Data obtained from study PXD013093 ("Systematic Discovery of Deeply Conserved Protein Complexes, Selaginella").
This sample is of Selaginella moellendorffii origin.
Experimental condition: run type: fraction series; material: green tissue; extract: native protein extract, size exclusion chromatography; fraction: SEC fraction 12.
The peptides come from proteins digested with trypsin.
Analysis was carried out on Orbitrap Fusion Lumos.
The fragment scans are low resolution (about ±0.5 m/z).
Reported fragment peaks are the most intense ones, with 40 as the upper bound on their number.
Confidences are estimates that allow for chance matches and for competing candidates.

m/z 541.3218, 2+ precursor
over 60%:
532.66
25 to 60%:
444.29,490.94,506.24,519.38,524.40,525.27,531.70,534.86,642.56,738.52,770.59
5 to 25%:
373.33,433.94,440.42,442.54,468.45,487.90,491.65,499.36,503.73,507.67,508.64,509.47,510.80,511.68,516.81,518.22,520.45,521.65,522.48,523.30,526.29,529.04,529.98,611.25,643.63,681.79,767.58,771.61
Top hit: TPLQVVATPR
Assignment confidence: 99%
Modifications: none
Elemental formula: C48H84N14O14
Theoretical neutral mass: 1080.6291 Da
Cleavages seen: 5 of 9
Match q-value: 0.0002
Fragment matches: precursor-H2O^2 (532.66), y6 (642.56), y7 (770.59), y4 (444.29), y3 (373.33), b4 (440.42), y6 iso1 (643.63), y8^2 (442.54), y7 iso1 (771.61)